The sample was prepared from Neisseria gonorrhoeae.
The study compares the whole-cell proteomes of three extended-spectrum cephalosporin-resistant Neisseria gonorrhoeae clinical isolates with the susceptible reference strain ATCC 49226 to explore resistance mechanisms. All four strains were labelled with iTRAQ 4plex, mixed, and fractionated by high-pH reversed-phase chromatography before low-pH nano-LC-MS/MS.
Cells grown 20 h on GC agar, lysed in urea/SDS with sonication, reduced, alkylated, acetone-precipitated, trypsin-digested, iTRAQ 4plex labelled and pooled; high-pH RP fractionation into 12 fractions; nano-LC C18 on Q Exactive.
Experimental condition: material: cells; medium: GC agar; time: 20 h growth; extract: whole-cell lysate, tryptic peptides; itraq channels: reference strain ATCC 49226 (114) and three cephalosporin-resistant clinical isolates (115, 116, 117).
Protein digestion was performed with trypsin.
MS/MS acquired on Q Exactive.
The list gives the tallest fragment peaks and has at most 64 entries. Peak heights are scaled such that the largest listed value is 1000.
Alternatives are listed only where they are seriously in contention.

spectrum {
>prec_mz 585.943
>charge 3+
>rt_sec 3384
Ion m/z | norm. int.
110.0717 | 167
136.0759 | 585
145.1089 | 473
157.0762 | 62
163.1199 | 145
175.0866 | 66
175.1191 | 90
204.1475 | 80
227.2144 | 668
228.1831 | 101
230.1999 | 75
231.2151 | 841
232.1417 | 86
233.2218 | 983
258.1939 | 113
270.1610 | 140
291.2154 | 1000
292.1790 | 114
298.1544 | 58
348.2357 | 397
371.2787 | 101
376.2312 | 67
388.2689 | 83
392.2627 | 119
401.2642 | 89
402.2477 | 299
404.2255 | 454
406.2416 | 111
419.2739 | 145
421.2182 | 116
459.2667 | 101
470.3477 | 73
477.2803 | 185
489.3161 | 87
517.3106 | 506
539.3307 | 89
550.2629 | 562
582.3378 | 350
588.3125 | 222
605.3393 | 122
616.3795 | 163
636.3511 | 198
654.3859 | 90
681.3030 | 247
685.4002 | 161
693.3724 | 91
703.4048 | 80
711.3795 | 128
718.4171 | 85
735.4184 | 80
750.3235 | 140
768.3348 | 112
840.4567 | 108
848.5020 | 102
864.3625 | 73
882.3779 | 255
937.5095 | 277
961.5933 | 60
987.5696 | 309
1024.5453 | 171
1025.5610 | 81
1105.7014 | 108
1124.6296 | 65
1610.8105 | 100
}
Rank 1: (itraq4)-FEEMSNYEYQK(itraq4) [99%]
PTMs: an iTRAQ 4-plex tag on the N-terminus and an iTRAQ 4-plex tag on K11; Theoretical neutral mass: 1754.8065 Da; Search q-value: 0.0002; Observed mass: 1754.807 Da; Residues the ladder does not order: none
Fragment assignments:
imm Y 136.0759
tag ion 145.1089
y1 291.2154
b1 292.1790
y2-H2O 401.2642
y2-NH3 402.2477
y2 419.2739
b2 421.2182
b3 550.2629
y3 582.3378
b4 681.3030
y4-H2O 693.3724
y4 711.3795
b5-H2O 750.3235
b5 768.3348
b6-H2O 864.3625
b6 882.3779